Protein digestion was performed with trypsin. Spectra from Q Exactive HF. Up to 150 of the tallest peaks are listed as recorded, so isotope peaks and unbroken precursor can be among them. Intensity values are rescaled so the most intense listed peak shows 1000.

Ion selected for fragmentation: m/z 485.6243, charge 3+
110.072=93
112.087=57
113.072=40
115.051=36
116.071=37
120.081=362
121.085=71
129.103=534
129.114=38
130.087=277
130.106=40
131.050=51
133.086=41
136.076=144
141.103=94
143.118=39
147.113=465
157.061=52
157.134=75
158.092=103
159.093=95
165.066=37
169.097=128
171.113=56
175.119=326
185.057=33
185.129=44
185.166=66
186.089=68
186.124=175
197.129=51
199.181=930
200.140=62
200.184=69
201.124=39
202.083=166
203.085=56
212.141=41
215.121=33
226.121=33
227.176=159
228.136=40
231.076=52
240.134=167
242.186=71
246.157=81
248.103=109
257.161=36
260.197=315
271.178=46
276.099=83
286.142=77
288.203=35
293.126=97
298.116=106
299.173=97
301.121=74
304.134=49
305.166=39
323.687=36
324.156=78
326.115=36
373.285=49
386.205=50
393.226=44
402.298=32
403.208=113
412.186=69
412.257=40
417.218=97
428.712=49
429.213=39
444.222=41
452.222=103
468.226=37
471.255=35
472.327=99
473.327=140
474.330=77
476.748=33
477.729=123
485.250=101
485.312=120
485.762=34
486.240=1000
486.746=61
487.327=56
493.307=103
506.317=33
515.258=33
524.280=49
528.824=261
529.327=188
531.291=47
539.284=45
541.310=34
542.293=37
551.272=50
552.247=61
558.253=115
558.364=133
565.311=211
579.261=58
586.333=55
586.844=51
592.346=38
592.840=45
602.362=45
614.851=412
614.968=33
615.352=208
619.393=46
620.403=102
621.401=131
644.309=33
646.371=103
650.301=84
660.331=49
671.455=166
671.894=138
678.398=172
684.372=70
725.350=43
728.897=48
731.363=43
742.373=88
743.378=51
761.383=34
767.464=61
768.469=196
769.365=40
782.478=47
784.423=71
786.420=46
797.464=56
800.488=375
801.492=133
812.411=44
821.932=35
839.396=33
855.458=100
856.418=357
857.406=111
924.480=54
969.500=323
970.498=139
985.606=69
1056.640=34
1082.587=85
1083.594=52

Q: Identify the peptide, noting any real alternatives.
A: LLGDAK(cam)ELANILK
How sure: 0.90

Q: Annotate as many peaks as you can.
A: 129.103 = y1-H2O | 130.087 = y1-NH3 | 130.106 = y1-H2O iso1 | 147.113 = y1 | 199.181 = a2 | 200.184 = a2 iso1 | 227.176 = b2 | 242.186 = y2-H2O | 260.197 = y2 | 286.142 = int LGD | 299.173 = int LAN | 373.285 = y3 | 386.205 = int AK(cam)E | 412.257 = int LANI | 429.213 = int GDAK(cam) | 487.327 = y4 | 493.307 = y8(2+) | 528.824 = y9(2+) | 529.327 = y9(2+) iso1 | 558.364 = y5 | 586.333 = y10(2+) | 614.851 = y11(2+) | 615.352 = y11(2+) iso1 | 646.371 = b12-NH3(2+) | 782.478 = y7-H2O | 784.423 = b7 | 800.488 = y7 | 801.492 = y7 iso1 | 985.606 = y8 | 1056.640 = y9 | 1082.587 = b10 | 1083.594 = b10 iso1

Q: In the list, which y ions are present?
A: y1, y2, y3, y4, y5, y7, y8, y9, y10 and y11.

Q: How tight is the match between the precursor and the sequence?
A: Against the calculated m/z of 485.6241, the error is +0.4 ppm.

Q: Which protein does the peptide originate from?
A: Transforming growth factor-beta-induced protein ig-h3 (TGFBI, Q15582), residues 558 to 570.

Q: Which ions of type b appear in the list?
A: b2, b7 and b10.